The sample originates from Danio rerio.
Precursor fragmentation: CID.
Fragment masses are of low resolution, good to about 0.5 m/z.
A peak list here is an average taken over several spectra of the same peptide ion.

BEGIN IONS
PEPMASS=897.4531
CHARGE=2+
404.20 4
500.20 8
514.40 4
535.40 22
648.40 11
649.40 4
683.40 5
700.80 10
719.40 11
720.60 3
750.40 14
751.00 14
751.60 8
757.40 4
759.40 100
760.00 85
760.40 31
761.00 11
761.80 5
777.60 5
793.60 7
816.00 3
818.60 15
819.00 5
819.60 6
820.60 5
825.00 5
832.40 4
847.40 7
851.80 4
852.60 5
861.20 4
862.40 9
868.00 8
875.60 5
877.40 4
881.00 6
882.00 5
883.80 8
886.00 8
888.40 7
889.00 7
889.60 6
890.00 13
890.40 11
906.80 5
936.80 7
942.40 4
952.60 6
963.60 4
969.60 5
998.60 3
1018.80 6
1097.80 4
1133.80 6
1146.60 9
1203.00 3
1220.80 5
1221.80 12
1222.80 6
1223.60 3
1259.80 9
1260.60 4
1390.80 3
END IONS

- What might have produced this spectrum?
  LYPAESDTVVAIMAEGK - 99%

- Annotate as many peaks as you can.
  404.20,y4
535.40,y5
648.40,y6
649.40,y6 iso1
719.40,y7
720.60,y7 iso1
750.40,y15-H2O++
759.40,y15++
818.60,y8
877.40,b8
1133.80,y11
1146.60,b11
1220.80,y12
1259.80,b12
1390.80,b13

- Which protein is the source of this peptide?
  Malignant T-cell-amplified sequence 1 (mcts1, Q7ZV34), residues 123 to 139.

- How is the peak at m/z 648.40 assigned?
  m/z 648.40: y6, the last 6 residues (IMAEGK), charge 1+.

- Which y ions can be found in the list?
  y4, y5, y6, y7, y8, y11, y12 and y15.